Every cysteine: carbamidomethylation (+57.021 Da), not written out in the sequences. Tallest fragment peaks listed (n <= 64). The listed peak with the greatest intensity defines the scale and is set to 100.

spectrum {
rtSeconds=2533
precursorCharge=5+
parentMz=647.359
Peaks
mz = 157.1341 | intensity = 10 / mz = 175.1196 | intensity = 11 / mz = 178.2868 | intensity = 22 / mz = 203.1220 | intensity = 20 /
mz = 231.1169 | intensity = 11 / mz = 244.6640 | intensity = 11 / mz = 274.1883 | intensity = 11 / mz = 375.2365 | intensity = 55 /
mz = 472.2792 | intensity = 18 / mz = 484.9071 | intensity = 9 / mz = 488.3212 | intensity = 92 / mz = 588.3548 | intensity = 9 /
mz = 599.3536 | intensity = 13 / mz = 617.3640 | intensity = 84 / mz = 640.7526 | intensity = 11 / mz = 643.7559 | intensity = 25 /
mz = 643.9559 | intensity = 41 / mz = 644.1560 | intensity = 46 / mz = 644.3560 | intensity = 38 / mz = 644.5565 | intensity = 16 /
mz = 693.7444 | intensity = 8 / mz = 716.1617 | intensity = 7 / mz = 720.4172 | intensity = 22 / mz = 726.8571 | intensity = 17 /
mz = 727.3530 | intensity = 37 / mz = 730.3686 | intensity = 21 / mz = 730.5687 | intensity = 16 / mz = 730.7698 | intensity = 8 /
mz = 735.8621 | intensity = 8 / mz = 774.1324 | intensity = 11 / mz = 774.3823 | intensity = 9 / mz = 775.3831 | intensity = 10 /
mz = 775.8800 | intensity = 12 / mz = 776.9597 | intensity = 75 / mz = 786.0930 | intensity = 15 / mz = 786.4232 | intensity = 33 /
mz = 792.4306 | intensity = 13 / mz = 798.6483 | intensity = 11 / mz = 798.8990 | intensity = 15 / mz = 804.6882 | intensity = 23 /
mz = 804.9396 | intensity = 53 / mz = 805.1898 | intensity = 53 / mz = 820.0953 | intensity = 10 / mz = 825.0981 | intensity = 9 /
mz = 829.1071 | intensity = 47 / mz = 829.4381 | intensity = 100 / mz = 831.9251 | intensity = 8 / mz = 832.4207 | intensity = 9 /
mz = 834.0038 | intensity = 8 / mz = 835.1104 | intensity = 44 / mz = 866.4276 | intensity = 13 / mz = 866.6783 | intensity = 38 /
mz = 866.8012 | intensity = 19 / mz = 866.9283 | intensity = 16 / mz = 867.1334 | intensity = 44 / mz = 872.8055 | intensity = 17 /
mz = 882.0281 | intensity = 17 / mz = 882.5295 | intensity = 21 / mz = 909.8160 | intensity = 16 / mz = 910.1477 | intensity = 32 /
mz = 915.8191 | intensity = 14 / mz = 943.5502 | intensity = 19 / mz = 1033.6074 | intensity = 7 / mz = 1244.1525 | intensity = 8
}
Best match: no peptide assigned
Observed mass: 3231.759 Da

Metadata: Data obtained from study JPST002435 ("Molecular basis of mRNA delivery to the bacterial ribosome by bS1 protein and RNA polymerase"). Species: Escherichia coli. Sample details: fraction: peptide SEC fraction 5. The digesting enzyme was trypsin. Setup: Orbitrap Fusion Lumos, HCD.